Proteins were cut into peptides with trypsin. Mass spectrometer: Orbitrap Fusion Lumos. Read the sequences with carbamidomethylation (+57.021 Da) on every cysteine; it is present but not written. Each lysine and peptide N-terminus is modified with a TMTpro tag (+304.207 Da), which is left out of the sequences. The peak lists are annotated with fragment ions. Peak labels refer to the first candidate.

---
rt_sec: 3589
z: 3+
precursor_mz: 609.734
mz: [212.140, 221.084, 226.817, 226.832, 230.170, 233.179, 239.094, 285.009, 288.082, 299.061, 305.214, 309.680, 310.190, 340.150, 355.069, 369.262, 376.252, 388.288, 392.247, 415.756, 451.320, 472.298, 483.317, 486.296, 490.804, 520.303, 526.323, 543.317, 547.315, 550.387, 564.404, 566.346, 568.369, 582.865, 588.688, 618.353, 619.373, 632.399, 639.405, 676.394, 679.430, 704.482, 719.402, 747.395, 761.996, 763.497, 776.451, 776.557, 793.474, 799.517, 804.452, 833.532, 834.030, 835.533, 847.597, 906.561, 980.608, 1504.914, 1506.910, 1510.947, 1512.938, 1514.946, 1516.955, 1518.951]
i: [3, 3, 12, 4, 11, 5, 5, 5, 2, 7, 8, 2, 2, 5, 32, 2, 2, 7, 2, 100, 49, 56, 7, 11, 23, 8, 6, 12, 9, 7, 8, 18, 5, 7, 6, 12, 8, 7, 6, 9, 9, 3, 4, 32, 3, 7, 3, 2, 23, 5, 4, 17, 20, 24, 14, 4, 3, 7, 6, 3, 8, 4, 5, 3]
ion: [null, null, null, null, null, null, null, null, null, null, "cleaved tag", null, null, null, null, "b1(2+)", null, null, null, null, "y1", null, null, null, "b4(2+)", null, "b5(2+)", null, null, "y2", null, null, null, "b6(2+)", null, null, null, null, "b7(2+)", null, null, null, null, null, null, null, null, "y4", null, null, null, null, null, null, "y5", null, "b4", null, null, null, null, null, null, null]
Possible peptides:
- KAGN[Deamidated]ALLVK | 95%
PTMs: deamidation on N4
Elemental formula: C65[13C]21H150N14[15N]6O21
Theoretical neutral mass: 1826.1811 Da
Intensity explained: 18%
Cleavages seen: 6 of 8
Precursor neutral mass: 1826.180 Da
Residues whose order the peaks leave open: A2-N4